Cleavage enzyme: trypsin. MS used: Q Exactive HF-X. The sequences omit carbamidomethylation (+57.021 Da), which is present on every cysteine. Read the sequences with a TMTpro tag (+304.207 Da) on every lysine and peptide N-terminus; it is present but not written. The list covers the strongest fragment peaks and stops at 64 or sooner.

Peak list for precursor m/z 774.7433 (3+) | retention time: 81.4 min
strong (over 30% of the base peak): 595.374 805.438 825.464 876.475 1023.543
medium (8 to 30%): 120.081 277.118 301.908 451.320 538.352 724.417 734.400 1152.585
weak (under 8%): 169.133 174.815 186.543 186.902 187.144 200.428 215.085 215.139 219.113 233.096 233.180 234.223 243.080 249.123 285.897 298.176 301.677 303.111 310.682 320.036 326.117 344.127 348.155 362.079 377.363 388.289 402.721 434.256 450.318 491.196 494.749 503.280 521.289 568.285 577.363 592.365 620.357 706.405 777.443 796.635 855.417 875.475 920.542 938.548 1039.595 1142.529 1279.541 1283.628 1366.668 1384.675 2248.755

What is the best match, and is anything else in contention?
ESVNAAFEMTLTEGSK [near certain, 99%]

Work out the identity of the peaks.
120.081 immonium F, 187.144 internal-TL-CO, 215.085 internal-MT-H2O, 215.139 internal-TL, 219.113 internal-AF, 233.096 internal-MT, 249.123 internal-FE-CO, 277.118 internal-FE, 348.155 internal-AFE, 434.256 b1, 451.320 y1, 503.280 b2-H2O, 521.289 b2, 538.352 y2, 577.363 y3-H2O, 592.365 a3, 595.374 y3, 620.357 b3, 706.405 y4-H2O, 724.417 y4, 734.400 b4, 777.443 a5, 805.438 b5, 825.464 y5, 876.475 b6, 920.542 y6-H2O, 938.548 y6, 1023.543 b7, 1039.595 y7, 1152.585 b8, 1283.628 b9, 1366.668 b10-H2O, 1384.675 b10

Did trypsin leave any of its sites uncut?
No missed sites.